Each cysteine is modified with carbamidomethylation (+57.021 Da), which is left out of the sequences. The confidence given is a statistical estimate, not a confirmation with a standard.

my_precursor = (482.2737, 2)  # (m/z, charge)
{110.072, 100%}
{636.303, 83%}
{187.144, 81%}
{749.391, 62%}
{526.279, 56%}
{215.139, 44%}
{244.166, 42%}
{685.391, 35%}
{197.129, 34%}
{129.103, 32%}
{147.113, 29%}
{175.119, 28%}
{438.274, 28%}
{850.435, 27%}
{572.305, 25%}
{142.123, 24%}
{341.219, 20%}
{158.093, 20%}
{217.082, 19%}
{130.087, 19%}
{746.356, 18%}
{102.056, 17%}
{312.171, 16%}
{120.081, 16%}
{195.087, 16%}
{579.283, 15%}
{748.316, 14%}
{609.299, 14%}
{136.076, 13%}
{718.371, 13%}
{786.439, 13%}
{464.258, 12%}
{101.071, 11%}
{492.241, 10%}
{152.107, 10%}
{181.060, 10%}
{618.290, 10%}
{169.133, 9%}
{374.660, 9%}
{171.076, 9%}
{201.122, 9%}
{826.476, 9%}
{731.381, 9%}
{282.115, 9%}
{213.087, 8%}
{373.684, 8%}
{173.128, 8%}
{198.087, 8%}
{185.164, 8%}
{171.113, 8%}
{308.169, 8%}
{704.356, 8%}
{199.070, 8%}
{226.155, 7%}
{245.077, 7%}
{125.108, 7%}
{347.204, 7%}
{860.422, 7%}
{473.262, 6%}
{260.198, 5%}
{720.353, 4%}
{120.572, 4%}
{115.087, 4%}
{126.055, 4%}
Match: HGIFAPPPK (near certain)
PTMs: none | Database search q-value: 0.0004 | Protein match: Centrosomal protein 350 (CEP350, A0A8V0Y6V7) | Order taken from the database: F4-A5
What each peak is: 110.072 -> imm H | 120.081 -> imm F | 129.103 -> y1-H2O | 130.087 -> y1-NH3 | 147.113 -> y1 | 195.087 -> b2 | 226.155 -> y2-H2O | 244.166 -> y2 | 308.169 -> b3 | 312.171 -> b6²⁺ | 341.219 -> y3 | 438.274 -> y4 | 473.262 -> parent-H2O²⁺ | 526.279 -> b5 | 826.476 -> y8

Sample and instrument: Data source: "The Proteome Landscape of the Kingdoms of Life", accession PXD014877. The proteins underwent trypsin digestion. Tandem mass spectra were obtained on Q Exactive by means of HCD fragmentation.